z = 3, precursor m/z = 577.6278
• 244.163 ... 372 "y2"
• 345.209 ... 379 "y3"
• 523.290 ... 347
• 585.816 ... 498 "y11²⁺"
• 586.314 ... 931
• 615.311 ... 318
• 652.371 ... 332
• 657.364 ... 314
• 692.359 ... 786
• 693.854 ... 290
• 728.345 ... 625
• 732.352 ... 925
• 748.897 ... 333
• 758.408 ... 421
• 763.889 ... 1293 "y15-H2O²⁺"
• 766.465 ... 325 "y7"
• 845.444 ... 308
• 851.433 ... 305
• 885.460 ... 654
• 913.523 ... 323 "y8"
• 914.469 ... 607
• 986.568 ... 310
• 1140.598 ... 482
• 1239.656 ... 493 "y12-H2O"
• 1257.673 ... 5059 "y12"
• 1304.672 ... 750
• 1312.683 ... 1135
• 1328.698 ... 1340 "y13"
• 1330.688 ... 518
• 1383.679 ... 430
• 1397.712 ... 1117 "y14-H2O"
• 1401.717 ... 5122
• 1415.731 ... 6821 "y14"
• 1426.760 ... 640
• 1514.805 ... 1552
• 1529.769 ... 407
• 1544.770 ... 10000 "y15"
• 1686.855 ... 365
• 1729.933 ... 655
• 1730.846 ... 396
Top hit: SVESASGEAFHVGKTPK, 99%
Elemental formula: C75H119N21O26
Calculated monoisotopic mass: 1729.8635 Da
Precursor error: -1.1 ppm
Backbone bonds with an ion: 9 of 16
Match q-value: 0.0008
Precursor neutral mass: 1729.862 Da
Peptide ends: one end was not made by the enzyme

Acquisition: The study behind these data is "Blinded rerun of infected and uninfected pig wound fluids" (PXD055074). The origin of the sample is Sus scrofa domesticus. Conditions of this sample: material: wound fluid from dressing; time: 24 hours post infection (day 1); extract: endogenous peptides (30 kDa filtrate). Protease: trypsin. Mass spectrometer used: timsTOF HT.